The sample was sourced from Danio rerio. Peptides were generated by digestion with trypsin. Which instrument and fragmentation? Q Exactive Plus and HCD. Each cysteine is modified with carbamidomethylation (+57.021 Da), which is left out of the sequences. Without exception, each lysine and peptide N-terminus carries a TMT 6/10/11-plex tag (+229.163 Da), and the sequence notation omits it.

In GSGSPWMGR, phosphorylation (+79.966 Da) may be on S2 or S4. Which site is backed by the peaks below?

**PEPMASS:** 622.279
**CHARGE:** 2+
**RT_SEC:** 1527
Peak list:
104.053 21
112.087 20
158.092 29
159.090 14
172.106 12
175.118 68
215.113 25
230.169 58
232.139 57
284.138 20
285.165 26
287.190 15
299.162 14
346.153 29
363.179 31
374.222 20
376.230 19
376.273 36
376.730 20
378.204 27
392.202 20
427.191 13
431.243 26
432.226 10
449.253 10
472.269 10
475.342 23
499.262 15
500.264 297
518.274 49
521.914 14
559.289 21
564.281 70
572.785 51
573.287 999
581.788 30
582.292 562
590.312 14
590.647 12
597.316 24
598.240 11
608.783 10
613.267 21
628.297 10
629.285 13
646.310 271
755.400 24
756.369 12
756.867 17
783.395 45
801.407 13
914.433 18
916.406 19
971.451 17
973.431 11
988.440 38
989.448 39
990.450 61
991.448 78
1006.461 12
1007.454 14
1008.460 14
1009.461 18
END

Looking at b2 at 374.222 and b3 at 431.243, the match is with S4, not with S2. Site assignment: S4 (GSGS(ph)PWMGR).

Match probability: 99%
What each peak is: precursor-98(2+) = 573.287, b4-98 = 500.264, y5 = 646.310, y1 = 175.118, tag ion = 230.169, y2 = 232.139, b6-98 = 783.395, y3 = 363.179, y1-17 = 158.092, y3-17 = 346.153, b3 = 431.243, y2-17 = 215.113, b5-98 = 597.316, M immonium = 104.053, precursor-18(2+) = 613.267, R-17 immonium = 112.087, b2 = 374.222, int PW = 284.138, b7-98 = 914.433, b8-98 = 971.451, b1 = 287.190, W immonium = 159.090, y5-17 = 629.285, b4 = 598.240